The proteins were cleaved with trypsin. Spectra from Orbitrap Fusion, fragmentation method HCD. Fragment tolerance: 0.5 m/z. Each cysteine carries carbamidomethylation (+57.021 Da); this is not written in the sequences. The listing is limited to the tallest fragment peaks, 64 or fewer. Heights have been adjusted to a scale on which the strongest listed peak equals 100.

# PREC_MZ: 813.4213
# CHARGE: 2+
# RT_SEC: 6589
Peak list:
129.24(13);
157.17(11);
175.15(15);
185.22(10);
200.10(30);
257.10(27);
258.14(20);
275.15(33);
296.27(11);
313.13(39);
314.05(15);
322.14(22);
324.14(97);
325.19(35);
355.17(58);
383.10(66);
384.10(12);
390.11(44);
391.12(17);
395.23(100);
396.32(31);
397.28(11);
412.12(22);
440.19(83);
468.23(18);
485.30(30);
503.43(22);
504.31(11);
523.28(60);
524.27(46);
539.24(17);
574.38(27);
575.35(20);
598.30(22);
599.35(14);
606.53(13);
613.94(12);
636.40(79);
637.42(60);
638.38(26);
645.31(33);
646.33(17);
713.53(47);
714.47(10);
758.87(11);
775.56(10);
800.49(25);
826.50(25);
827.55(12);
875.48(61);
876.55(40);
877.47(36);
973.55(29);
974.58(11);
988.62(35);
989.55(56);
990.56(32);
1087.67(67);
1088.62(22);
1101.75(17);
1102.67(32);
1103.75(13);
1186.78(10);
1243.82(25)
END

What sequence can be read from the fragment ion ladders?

The precursor, m/z 813.4213 with charge state 2+, has neutral mass 1624.828 Da.

Here is the y series, read from the C-terminus and starting from water plus a proton (19.018):
y1 175.15: +156.13 = R
y2 322.14: +146.99 = F
y3 485.30: +163.16 = Y
y4 598.30: +113.00 = L/I
y5 713.53: +115.23 = D
y6 826.50: +112.97 = L/I
y7 973.55: +147.05 = F
y8 1087.67: +114.12 = N
y9 1186.78: +99.11 = V
y10 1243.82: +57.04 = G
Difference between MH+ and the last y ion: 382.02 = residues not identified by this step

Here is the b series, read from the N-terminus and starting from a proton (1.007):
b 383.10: +382.09 = residues not identified by this step
b 440.19: +57.09 = G
b 539.24: +99.05 = V
b 800.49: +261.25 = a gap that could be C(+57.02) + T, or F + N, or M(+15.99) + N

Sequence with mass gaps: [gap 382.09]GVNFLDLYFR. L = Leu or Ile.

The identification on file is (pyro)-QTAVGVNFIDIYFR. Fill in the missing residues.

The gap of 382.09 is (pyro)-QTAV, calculated 382.185.
Its calculated mass is 1624.825 Da, and the precursor gives 1624.828.

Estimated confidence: very strong
Fragment assignments: y1 = 175.15 | y2 = 322.14 | y3 = 485.30 | y4 = 598.30 | y5 = 713.53 | y6 = 826.50 | y7 = 973.55 | y8 = 1087.67 | y9 = 1186.78 | y10 = 1243.82 | b4 = 383.10 | b5 = 440.19 | b6 = 539.24 | b8 = 800.49 | y1-H2O = 157.17 | y3-NH3 = 468.23 | a2 = 185.22 | a5 = 412.12 | b4 isotope = 384.10 | y5 isotope = 714.47 | y6 isotope = 827.55 | y7 isotope = 974.58 | y8 isotope = 1088.62